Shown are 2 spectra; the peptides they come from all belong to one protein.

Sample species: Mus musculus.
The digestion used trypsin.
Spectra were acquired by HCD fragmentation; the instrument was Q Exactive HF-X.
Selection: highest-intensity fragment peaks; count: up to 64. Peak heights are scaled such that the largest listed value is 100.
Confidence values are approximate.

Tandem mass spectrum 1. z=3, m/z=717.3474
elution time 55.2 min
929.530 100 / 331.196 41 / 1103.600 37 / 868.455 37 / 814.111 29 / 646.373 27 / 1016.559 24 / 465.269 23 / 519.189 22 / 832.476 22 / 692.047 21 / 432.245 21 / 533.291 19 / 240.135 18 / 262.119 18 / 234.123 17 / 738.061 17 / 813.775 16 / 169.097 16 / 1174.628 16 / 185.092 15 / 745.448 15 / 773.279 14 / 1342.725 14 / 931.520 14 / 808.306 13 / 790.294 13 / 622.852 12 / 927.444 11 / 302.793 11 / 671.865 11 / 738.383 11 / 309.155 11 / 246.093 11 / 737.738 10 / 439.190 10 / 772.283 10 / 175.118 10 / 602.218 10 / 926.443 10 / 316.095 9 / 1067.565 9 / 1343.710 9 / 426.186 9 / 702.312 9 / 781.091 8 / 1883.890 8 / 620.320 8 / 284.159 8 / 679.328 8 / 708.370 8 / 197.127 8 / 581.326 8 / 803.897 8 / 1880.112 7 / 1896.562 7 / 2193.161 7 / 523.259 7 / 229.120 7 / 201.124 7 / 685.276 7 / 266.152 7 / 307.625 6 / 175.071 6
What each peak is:
m/z 169.097: internal PA
m/z 175.071: a2
m/z 185.092: internal SP
m/z 240.135: internal PAA
m/z 246.093: internal MN
m/z 266.152: internal PSV-18
m/z 284.159: internal PSV
m/z 316.095: b3-18
m/z 331.196: y3
m/z 432.245: y4
m/z 465.269: y9^2
m/z 519.189: b5
m/z 533.291: y5
m/z 602.218: b6-18
m/z 646.373: y6
m/z 671.865: y14^2
m/z 745.448: y7
m/z 790.294: b8-18
m/z 808.306: b8
m/z 832.476: y8
m/z 929.530: y9
m/z 1016.559: y10
m/z 1103.600: y11
m/z 1174.628: y12
m/z 1342.725: y14
Suggested sequence: DSMNATSTPAASSPSVLTTPSK [firm, 99%]

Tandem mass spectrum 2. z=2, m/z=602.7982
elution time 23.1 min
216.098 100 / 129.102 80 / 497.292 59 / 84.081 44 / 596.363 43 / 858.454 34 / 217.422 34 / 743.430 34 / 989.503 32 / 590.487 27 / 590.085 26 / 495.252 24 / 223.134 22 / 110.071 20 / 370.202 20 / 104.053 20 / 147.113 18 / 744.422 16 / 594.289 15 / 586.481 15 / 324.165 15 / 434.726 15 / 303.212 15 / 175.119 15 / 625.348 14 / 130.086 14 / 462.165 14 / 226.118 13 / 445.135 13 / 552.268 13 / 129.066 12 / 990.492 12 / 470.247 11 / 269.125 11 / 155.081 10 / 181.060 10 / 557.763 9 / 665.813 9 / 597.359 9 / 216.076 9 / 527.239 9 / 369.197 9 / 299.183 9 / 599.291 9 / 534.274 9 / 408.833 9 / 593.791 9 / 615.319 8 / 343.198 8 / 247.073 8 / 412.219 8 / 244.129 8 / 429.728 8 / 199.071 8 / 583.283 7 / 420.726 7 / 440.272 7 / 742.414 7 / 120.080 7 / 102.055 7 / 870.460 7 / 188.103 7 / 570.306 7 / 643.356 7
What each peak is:
m/z 84.081: imm(K-17)
m/z 104.053: imm(M)
m/z 110.071: imm(H)
m/z 120.080: imm(F)
m/z 129.102: y1-18
m/z 130.086: y1-17
m/z 147.113: y1
m/z 188.103: a2
m/z 199.071: b2-17
m/z 216.098: b2
m/z 247.073: internal MD
m/z 303.212: y2
m/z 420.726: y7-18^2
m/z 429.728: y7^2
m/z 440.272: y3
m/z 445.135: b4-17
m/z 462.165: b4
m/z 495.252: y8^2
m/z 497.292: y4
m/z 552.268: y9^2
m/z 593.791: precursor-18^2
m/z 594.289: precursor-17^2
m/z 596.363: y5
m/z 743.430: y6
m/z 858.454: y7
m/z 989.503: y8
Suggested sequence: TNMDFVGHRK [firm, 99%]

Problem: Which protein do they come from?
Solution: Protein HIRA (Hira, Q61666).

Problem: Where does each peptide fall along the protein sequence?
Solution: TNMDFVGHRK (260-269), DSMNATSTPAASSPSVLTTPSK (536-557).

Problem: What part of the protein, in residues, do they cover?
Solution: They account for 32 of the protein's 1015 residues (3%).